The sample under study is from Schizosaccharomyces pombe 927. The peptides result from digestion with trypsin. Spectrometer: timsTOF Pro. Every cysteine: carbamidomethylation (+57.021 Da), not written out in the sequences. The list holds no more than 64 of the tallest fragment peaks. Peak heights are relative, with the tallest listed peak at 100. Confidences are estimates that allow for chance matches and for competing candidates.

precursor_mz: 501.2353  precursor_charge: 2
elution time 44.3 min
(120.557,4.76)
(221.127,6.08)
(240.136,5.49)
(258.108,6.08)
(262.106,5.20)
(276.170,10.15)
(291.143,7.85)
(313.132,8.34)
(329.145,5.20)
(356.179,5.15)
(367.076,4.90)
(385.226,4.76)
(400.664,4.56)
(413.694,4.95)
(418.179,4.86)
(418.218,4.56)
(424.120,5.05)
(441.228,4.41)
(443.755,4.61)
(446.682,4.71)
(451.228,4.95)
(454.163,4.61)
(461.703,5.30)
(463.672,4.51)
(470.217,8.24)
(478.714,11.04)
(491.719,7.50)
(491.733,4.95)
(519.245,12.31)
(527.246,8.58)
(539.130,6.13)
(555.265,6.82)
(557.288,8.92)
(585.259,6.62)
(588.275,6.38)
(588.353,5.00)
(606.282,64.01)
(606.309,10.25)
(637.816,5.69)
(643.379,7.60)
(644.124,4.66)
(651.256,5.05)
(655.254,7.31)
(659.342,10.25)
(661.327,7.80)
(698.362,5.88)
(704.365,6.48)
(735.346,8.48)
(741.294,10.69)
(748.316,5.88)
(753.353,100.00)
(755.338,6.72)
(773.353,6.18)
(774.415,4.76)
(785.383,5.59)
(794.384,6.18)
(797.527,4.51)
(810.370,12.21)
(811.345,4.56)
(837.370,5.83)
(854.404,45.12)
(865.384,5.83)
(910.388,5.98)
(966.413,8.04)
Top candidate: FTFSNETR
How sure: confident
Other contenders: none in contention
Modified residues: none | Calculated mass: 1000.4614 Da | Matched intensity: 43% | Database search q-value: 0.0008 | Protein match: LETM1 domain-containing protein mdm28, mitochondrial (mdm28, O13920)
Interpreted peaks:
(120.557,4.76) <?>
(221.127,6.08) <a2>
(240.136,5.49) <?>
(258.108,6.08) <?>
(262.106,5.20) <?>
(276.170,10.15) <y2>
(291.143,7.85) <?>
(313.132,8.34) <?>
(329.145,5.20) <?>
(356.179,5.15) <?>
(367.076,4.90) <?>
(385.226,4.76) <?>
(400.664,4.56) <?>
(413.694,4.95) <?>
(418.179,4.86) <?>
(418.218,4.56) <?>
(424.120,5.05) <?>
(441.228,4.41) <?>
(443.755,4.61) <?>
(446.682,4.71) <?>
(451.228,4.95) <?>
(454.163,4.61) <?>
(461.703,5.30) <?>
(463.672,4.51) <?>
(470.217,8.24) <?>
(478.714,11.04) <?>
(491.719,7.50) <?>
(491.733,4.95) <?>
(519.245,12.31) <y4>
(527.246,8.58) <?>
(539.130,6.13) <?>
(555.265,6.82) <?>
(557.288,8.92) <?>
(585.259,6.62) <?>
(588.275,6.38) <y5-H2O>
(588.353,5.00) <?>
(606.282,64.01) <y5>
(606.309,10.25) <?>
(637.816,5.69) <?>
(643.379,7.60) <?>
(644.124,4.66) <?>
(651.256,5.05) <?>
(655.254,7.31) <?>
(659.342,10.25) <?>
(661.327,7.80) <?>
(698.362,5.88) <?>
(704.365,6.48) <?>
(735.346,8.48) <y6-H2O>
(741.294,10.69) <?>
(748.316,5.88) <?>
(753.353,100.00) <y6>
(755.338,6.72) <?>
(773.353,6.18) <?>
(774.415,4.76) <?>
(785.383,5.59) <?>
(794.384,6.18) <?>
(797.527,4.51) <?>
(810.370,12.21) <?>
(811.345,4.56) <?>
(837.370,5.83) <y7-NH3>
(854.404,45.12) <y7>
(865.384,5.83) <?>
(910.388,5.98) <?>
(966.413,8.04) <?>